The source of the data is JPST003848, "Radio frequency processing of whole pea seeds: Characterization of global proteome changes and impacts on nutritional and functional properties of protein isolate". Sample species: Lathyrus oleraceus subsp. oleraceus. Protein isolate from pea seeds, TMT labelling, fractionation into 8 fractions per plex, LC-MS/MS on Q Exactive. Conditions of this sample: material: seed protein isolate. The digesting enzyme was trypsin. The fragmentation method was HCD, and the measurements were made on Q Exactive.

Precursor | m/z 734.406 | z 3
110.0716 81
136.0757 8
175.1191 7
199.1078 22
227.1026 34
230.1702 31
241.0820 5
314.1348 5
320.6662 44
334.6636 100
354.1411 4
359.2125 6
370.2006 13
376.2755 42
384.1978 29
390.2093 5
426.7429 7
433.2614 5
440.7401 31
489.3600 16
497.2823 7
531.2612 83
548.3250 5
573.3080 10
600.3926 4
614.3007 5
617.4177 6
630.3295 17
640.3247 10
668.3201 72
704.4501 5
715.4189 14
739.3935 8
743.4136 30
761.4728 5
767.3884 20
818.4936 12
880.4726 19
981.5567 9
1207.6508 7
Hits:
1. (tmt)-EGDHVLLPEYGGSQIK(tmt) isolated at M+1 (0.99)
Mods: a TMT 6/10/11-plex tag on the N-terminus and a TMT 6/10/11-plex tag on K16; Bonds covered: 13 of 15; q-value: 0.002; Organism: Pisum sativum
Fragment annotation:
  334.6636 b4++
  531.2612 b3
  110.0716 imm H
  668.3201 b4
  376.2755 y1
  227.1026 int. PE
  440.7401 b6++
  230.1702 intact tag
  384.1978 b5++
  199.1078 int. PE-CO
  767.3884 b5
  880.4726 b6
  489.3600 y2
  818.4936 y6
  640.3247 a4
  981.5567 y7
  136.0757 imm Y
  739.3935 a5
  497.2823 b7++
  1207.6508 y9
  359.2125 b1
  617.4177 y3
  704.4501 y4
  761.4728 y5
  600.3926 y3-NH3